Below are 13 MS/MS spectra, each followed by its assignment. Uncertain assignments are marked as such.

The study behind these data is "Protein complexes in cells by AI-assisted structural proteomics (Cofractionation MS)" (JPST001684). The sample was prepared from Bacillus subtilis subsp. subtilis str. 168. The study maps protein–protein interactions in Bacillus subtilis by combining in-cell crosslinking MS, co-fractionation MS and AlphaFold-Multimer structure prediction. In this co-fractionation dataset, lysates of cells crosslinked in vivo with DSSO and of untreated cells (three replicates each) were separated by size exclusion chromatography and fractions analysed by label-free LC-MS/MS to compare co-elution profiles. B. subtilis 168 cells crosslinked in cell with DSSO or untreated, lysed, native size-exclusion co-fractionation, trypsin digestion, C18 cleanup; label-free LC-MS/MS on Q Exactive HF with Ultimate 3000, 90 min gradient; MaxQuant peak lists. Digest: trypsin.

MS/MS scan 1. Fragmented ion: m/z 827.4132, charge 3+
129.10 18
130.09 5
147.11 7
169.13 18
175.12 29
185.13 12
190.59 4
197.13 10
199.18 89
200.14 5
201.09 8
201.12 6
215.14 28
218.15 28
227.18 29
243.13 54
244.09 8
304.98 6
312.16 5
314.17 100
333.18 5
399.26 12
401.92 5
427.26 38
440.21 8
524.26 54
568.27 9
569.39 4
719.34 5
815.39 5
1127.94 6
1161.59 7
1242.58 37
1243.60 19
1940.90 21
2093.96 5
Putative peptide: IEALLPVNEQMPNESYKPHDR
P(correct): 90%
Chemical formula: C108H170N30O35S | Calculated monoisotopic mass: 2479.2166 Da | Error: +0.5 ppm | Matched intensity: 78% | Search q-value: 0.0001
Ion assignments:
129.10 18 ?
130.09 5 ?
147.11 7 ?
169.13 18 int PV-CO
175.12 29 y1
185.13 12 int AL
190.59 4 ?
197.13 10 int PV
199.18 89 int LL-CO
200.14 5 ?
201.09 8 int EA
201.12 6 ?
215.14 28 a2
218.15 28 ?
227.18 29 int LL
243.13 54 b2
244.09 8 int NE
304.98 6 ?
312.16 5 ?
314.17 100 b3
333.18 5 ?
399.26 12 a4
401.92 5 ?
427.26 38 b4
440.21 8 ?
524.26 54 y4
568.27 9 int PVNEQ
569.39 4 ?
719.34 5 ?
815.39 5 ?
1127.94 6 ?
1161.59 7 ?
1242.58 37 y10
1243.60 19 ?
1940.90 21 y16
2093.96 5 ?

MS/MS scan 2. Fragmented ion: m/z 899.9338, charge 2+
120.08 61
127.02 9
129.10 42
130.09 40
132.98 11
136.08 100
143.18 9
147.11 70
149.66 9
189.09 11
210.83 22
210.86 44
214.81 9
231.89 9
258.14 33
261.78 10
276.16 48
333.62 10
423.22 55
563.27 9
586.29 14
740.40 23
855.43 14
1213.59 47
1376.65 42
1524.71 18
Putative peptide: RAVLNADDEASAYFEK
P(correct): 90%
Chemical formula: C78H119N21O28 | Calculated monoisotopic mass: 1797.8533 Da | Error: -0.2 ppm | Matched intensity: 78% | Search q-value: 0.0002
Ion assignments:
120.08 61 immonium F
127.02 9 ?
129.10 42 y1-H2O
130.09 40 y1-NH3
132.98 11 ?
136.08 100 immonium Y
143.18 9 ?
147.11 70 y1
149.66 9 ?
189.09 11 ?
210.83 22 ?
210.86 44 ?
214.81 9 ?
231.89 9 ?
258.14 33 y2-H2O
261.78 10 ?
276.16 48 y2
333.62 10 ?
423.22 55 y3
563.27 9 b11-NH3^2+
586.29 14 y4
740.40 23 b7
855.43 14 b8
1213.59 47 b12
1376.65 42 b13
1524.71 18 ?

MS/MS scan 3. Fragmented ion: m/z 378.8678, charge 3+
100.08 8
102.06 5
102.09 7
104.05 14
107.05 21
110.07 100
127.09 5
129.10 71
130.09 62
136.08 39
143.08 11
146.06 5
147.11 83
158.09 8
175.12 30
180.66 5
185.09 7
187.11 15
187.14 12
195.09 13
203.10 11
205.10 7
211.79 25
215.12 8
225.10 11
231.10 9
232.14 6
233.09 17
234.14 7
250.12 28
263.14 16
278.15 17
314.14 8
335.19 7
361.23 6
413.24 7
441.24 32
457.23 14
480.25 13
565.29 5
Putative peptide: TTEETIEAIK
P(correct): 60%
Ion assignments:
100.08 8 ?
102.06 5 immonium E
102.09 7 ?
104.05 14 ?
107.05 21 ?
110.07 100 ?
127.09 5 ?
129.10 71 y1-H2O
130.09 62 y1-NH3
136.08 39 ?
143.08 11 ?
146.06 5 ?
147.11 83 y1
158.09 8 ?
175.12 30 ?
180.66 5 ?
185.09 7 b2-H2O
187.11 15 ?
187.14 12 ?
195.09 13 ?
203.10 11 b2
205.10 7 ?
211.79 25 ?
215.12 8 ?
225.10 11 ?
231.10 9 ?
232.14 6 ?
233.09 17 ?
234.14 7 ?
250.12 28 ?
263.14 16 ?
278.15 17 ?
314.14 8 b3-H2O
335.19 7 ?
361.23 6 ?
413.24 7 ?
441.24 32 ?
457.23 14 ?
480.25 13 ?
565.29 5 ?

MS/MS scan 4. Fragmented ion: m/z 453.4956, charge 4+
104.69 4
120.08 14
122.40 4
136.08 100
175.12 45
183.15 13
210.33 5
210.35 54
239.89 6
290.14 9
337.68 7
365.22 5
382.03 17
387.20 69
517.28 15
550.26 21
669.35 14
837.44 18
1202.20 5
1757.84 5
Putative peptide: ERVHFPALTPLYPDR
P(correct): 90%
Chemical formula: C84H127N23O22 | Calculated monoisotopic mass: 1809.9526 Da | Error: +0.4 ppm | Matched intensity: 70% | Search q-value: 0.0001
Ion assignments:
104.69 4 ?
120.08 14 immonium F
122.40 4 ?
136.08 100 immonium Y
175.12 45 y1
183.15 13 ?
210.33 5 ?
210.35 54 ?
239.89 6 ?
290.14 9 y2
337.68 7 ?
365.22 5 ?
382.03 17 ?
387.20 69 y3
517.28 15 b9-H2O^2+
550.26 21 y4
669.35 14 b5
837.44 18 b7
1202.20 5 ?
1757.84 5 ?

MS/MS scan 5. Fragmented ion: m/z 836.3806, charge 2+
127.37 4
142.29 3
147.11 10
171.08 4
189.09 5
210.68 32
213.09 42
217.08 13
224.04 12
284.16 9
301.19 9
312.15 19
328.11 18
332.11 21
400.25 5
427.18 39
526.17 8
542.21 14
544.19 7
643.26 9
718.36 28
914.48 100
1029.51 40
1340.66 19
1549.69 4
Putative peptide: TDDPDVDPVGSC[+71.0371]VGPK
P(correct): 90%
Ion assignments:
127.37 4 ?
142.29 3 ?
147.11 10 y1
171.08 4 ?
189.09 5 a2
210.68 32 ?
213.09 42 int DP
217.08 13 b2
224.04 12 ?
284.16 9 y3-NH3
301.19 9 y3
312.15 19 int PDV
328.11 18 int DDP
332.11 21 b3
400.25 5 y4
427.18 39 int DPDV
526.17 8 ?
542.21 14 ?
544.19 7 b5
643.26 9 b6
718.36 28 y7
914.48 100 y9
1029.51 40 y10
1340.66 19 y13
1549.69 4 ?

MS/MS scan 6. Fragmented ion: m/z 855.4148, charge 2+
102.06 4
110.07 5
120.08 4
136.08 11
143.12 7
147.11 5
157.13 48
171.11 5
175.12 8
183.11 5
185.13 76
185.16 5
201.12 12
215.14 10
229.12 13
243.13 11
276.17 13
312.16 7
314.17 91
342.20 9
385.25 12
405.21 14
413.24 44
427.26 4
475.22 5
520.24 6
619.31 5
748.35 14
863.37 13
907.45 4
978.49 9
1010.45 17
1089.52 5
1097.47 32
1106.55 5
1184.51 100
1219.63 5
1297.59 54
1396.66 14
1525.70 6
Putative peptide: ALEVISSFDEVDETR
P(correct): 99%
Chemical formula: C73H116N18O29 | Calculated monoisotopic mass: 1708.8156 Da | Error: -0.3 ppm | Matched intensity: 89% | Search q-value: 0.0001
Ion assignments:
102.06 4 immonium E
110.07 5 ?
120.08 4 immonium F
136.08 11 ?
143.12 7 ?
147.11 5 ?
157.13 48 a2
171.11 5 ?
175.12 8 y1
183.11 5 int IS-H2O
185.13 76 b2
185.16 5 ?
201.12 12 int IS
215.14 10 int LE-CO
229.12 13 int EV
243.13 11 int LE
276.17 13 y2
312.16 7 ?
314.17 91 b3
342.20 9 int LEV
385.25 12 a4
405.21 14 y3
413.24 44 b4
427.26 4 ?
475.22 5 ?
520.24 6 y4
619.31 5 y5
748.35 14 y6
863.37 13 y7
907.45 4 ?
978.49 9 ?
1010.45 17 y8
1089.52 5 ?
1097.47 32 y9
1106.55 5 ?
1184.51 100 y10
1219.63 5 ?
1297.59 54 y11
1396.66 14 y12
1525.70 6 y13

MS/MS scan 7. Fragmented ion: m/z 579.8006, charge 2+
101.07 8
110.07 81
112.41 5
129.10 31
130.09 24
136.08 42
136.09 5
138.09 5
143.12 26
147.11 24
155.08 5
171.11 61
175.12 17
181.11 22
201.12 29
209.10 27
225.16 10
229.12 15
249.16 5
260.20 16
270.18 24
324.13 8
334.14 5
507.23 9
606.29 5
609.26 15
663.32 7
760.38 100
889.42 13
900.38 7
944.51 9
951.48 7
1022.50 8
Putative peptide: VAVEPGVTC[+71.0371]GR
P(correct): 90%
Ion assignments:
101.07 8 ?
110.07 81 ?
112.41 5 ?
129.10 31 ?
130.09 24 ?
136.08 42 ?
136.09 5 ?
138.09 5 ?
143.12 26 a2
147.11 24 ?
155.08 5 ?
171.11 61 b2
175.12 17 y1
181.11 22 ?
201.12 29 ?
209.10 27 ?
225.16 10 ?
229.12 15 ?
249.16 5 ?
260.20 16 ?
270.18 24 b3
324.13 8 ?
334.14 5 ?
507.23 9 y4
606.29 5 y5
609.26 15 ?
663.32 7 y6
760.38 100 y7
889.42 13 y8
900.38 7 ?
944.51 9 ?
951.48 7 ?
1022.50 8 ?

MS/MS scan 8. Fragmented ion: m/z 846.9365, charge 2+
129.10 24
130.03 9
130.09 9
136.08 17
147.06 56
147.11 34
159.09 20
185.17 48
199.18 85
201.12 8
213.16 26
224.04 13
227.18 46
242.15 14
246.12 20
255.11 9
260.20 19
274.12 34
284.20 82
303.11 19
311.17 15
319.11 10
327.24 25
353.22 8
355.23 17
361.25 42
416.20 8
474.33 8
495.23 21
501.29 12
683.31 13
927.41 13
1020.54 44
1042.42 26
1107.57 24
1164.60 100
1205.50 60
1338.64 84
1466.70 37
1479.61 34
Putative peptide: LLGAC[+71.0371]GSC[+71.0371]PSSTITLK
P(correct): 90%
Ion assignments:
129.10 24 y1-H2O
130.03 9 ?
130.09 9 y1-NH3
136.08 17 ?
147.06 56 ?
147.11 34 y1
159.09 20 ?
185.17 48 ?
199.18 85 a2
201.12 8 ?
213.16 26 ?
224.04 13 ?
227.18 46 b2
242.15 14 int LGA
246.12 20 ?
255.11 9 ?
260.20 19 y2
274.12 34 ?
284.20 82 b3
303.11 19 int GAC[+71.0371]
311.17 15 ?
319.11 10 int C[+71.0371]GS
327.24 25 a4
353.22 8 ?
355.23 17 b4
361.25 42 y3
416.20 8 int LGAC[+71.0371]
474.33 8 y4
495.23 21 ?
501.29 12 ?
683.31 13 ?
927.41 13 ?
1020.54 44 y9
1042.42 26 ?
1107.57 24 y10
1164.60 100 y11
1205.50 60 ?
1338.64 84 y12
1466.70 37 y14
1479.61 34 ?

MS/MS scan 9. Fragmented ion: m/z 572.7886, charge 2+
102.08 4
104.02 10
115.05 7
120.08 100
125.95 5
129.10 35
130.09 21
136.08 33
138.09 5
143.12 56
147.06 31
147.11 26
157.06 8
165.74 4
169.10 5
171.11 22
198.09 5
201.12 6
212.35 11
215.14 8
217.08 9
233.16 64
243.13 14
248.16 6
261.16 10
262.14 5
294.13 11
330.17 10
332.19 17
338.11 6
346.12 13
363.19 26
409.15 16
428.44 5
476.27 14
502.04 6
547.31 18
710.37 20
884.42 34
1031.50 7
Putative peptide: IFC[+71.0371]YALTDK
P(correct): 90%
Ion assignments:
102.08 4 ?
104.02 10 ?
115.05 7 ?
120.08 100 immonium F
125.95 5 ?
129.10 35 y1-H2O
130.09 21 y1-NH3
136.08 33 immonium Y
138.09 5 ?
143.12 56 ?
147.06 31 ?
147.11 26 y1
157.06 8 ?
165.74 4 ?
169.10 5 ?
171.11 22 ?
198.09 5 ?
201.12 6 ?
212.35 11 ?
215.14 8 int LT
217.08 9 int TD
233.16 64 a2
243.13 14 ?
248.16 6 ?
261.16 10 b2
262.14 5 y2
294.13 11 ?
330.17 10 int LTD
332.19 17 ?
338.11 6 ?
346.12 13 ?
363.19 26 y3
409.15 16 int C[+71.0371]YA
428.44 5 ?
476.27 14 y4
502.04 6 ?
547.31 18 y5
710.37 20 y6
884.42 34 y7
1031.50 7 y8

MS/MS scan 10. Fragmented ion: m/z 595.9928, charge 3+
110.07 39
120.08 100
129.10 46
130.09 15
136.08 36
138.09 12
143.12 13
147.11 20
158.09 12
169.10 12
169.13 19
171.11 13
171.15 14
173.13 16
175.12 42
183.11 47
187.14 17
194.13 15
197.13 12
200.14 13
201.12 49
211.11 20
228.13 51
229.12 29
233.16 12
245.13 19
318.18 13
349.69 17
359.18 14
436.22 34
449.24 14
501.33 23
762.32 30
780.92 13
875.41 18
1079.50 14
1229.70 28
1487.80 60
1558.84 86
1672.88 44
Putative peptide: unassigned

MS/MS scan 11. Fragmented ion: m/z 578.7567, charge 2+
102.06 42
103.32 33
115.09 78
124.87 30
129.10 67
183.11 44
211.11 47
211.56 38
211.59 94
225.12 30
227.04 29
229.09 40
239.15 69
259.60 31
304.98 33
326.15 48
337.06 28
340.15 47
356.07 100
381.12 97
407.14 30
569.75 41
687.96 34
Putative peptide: no reliable match

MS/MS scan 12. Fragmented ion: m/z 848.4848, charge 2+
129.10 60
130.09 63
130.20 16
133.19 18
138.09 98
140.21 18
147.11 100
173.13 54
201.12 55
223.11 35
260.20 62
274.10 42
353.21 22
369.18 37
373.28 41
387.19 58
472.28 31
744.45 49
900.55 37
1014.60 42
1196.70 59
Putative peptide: no confident match

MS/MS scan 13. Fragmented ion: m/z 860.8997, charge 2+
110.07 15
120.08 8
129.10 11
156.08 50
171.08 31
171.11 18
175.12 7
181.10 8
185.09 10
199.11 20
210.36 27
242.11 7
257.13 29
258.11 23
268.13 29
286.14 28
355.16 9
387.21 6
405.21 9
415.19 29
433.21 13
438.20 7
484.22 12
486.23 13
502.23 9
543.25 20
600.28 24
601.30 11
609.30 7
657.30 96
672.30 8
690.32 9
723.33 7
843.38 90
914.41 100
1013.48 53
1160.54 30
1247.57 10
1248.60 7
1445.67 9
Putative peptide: none found